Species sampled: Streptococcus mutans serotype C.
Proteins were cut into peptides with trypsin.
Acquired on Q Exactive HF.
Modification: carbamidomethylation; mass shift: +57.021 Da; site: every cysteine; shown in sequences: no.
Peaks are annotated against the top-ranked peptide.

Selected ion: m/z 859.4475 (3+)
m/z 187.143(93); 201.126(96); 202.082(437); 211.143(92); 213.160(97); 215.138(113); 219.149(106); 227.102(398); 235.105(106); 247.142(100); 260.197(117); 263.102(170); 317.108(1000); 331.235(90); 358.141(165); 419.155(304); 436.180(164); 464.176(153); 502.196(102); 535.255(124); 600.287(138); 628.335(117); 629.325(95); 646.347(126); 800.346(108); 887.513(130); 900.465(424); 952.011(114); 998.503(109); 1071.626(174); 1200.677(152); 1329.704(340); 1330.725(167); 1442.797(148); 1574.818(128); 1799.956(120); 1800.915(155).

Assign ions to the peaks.
187.143,internal LT-CO
202.082,b_2
213.160,internal VL
215.138,internal LT
219.149,internal FV-CO
227.102,internal PE
235.105,internal DF-CO
247.142,internal FV
260.197,y_2
263.102,internal DF
317.108,b_3
331.235,y_3
358.141,internal PEM
436.180,a_4
464.176,b_4
628.335,y_6-H2O
629.325,y_6-NH3
646.347,y_6
887.513,y_8
900.465,y_16^2+
1071.626,y_10
1200.677,y_11
1329.704,y_12
1442.797,y_13
1799.956,y_16

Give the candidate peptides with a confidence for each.
SNDFVLTPEMLEEAILKEGEALK
Chance of being right: 99%

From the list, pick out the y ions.
y2, y3, y6, y8, y10, y11, y12, y13 and y16.

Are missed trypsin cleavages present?
Number missed: 1, directly after K17.